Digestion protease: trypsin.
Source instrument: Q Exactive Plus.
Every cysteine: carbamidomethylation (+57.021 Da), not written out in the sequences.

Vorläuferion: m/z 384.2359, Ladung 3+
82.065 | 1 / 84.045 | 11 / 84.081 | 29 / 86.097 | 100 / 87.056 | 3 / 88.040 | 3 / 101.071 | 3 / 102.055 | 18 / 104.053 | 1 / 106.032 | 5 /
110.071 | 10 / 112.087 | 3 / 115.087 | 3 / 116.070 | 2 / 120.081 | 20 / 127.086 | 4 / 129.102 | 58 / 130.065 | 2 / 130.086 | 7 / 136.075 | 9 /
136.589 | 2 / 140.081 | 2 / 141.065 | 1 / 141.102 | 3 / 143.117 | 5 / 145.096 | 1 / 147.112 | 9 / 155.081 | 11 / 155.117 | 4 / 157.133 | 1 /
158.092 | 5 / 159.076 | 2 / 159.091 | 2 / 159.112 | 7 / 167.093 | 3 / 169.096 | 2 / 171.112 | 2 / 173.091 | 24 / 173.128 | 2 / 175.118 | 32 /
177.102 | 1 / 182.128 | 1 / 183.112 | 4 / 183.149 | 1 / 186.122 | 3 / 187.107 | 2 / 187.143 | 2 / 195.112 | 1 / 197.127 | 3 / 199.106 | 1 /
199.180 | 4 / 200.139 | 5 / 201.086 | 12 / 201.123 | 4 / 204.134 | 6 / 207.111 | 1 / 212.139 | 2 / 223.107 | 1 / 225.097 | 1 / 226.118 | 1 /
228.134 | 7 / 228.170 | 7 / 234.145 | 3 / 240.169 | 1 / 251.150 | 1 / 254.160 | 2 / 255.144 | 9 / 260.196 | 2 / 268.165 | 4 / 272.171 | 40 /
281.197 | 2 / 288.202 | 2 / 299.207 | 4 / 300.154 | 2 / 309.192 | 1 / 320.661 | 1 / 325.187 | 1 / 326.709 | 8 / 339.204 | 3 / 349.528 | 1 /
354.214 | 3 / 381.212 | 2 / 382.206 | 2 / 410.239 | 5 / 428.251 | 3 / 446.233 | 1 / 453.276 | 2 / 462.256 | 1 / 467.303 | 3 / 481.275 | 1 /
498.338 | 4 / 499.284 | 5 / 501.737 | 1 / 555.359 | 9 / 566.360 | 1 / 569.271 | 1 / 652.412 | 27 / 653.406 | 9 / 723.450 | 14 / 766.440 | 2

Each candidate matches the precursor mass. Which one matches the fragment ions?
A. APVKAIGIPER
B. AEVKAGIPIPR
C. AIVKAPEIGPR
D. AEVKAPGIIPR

D.

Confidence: very strong, 99%
Ion assignments:
- y1, 175.12
- y2, 272.17
- y2²⁺, 136.59
- y4, 498.34
- y5, 555.36
- y6, 652.41
- y6²⁺, 326.71
- y7, 723.45
- b2, 201.09
- b3, 300.15
- b4, 428.25
- b5, 499.28
- b8, 766.44
- y1-NH3, 158.09
- y2-H2O, 254.16
- y2-NH3, 255.14
- b4-H2O, 410.24
- b5-H2O, 481.28
- a2, 173.09
- PG-CO internal, 127.09
- AP-CO internal, 141.10
- GI-CO internal, 143.12
- PG internal, 155.08
- AP internal, 169.10
- GI internal, 171.11
- KA internal, 200.14
- APG internal, 226.12
- VK internal, 228.17
- PGI internal, 268.17
- VKA internal, 299.21
- APGI internal, 339.20
- KAPG internal, 354.21
- imm E-H2O, 84.05
- imm K-NH3, 84.08
- imm L/I, 86.10
- imm E, 102.06
- imm R-NH3, 112.09